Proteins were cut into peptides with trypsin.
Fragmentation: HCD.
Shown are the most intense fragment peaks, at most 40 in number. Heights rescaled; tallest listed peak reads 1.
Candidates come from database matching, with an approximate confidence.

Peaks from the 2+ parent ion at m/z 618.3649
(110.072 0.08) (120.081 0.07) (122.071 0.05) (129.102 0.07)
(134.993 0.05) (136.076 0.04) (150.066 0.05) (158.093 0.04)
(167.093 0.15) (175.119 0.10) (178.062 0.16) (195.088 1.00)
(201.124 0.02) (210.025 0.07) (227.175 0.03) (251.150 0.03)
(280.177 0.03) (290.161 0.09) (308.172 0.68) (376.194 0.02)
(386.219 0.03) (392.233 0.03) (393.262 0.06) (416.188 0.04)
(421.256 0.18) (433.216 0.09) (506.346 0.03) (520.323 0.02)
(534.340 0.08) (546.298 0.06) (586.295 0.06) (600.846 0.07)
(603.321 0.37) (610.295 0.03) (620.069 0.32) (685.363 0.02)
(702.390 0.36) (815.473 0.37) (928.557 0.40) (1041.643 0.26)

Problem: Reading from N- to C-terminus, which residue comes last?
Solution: Arginine, i.e. R.

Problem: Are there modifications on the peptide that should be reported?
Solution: The answer is no.

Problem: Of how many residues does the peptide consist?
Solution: It has 13 residues.

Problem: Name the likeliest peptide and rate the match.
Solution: GHLLLVGIGGSGR 0.99

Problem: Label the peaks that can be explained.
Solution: 175.119 is y1+; 376.194 is y4+; 433.216 is y5+; 546.298 is y6+; 603.321 is y7+; 702.390 is y8+; 815.473 is y9+; 928.557 is y10+; 1041.643 is y11+; 195.088 is b2+; 308.172 is b3+; 421.256 is b4+; 534.340 is b5+; 158.093 is y1-NH3+; 416.188 is y5-NH3+; 586.295 is y7-NH3+; 685.363 is y8-NH3+; 290.161 is b3-H2O+; 167.093 is a2+; 280.177 is a3+; 393.262 is a4+; 506.346 is a5+; 227.175 is internal LL; 251.150 is internal HL; 110.072 is imm(H)

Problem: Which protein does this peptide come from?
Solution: Dynein axonemal heavy chain 3 (DNAH3, Q8TD57), residues 2428 to 2440.

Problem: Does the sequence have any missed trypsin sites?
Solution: No site was missed.